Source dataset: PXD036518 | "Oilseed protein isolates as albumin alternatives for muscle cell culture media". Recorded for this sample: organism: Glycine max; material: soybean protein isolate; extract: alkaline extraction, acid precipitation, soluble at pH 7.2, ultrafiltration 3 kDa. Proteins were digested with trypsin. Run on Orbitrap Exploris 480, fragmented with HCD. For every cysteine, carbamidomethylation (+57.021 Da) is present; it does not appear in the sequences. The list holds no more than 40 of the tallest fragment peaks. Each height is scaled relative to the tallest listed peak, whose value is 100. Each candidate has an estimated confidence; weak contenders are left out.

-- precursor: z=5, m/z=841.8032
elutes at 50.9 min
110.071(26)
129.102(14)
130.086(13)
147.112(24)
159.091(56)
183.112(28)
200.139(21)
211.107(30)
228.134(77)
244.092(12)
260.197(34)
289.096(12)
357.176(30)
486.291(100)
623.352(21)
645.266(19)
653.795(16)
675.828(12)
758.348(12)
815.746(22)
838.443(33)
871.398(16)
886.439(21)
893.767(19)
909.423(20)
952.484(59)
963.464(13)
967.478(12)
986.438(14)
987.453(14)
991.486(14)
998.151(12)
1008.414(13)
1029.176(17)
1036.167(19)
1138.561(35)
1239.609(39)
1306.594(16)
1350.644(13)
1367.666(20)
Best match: unknown
Neutral mass: 4203.980 Da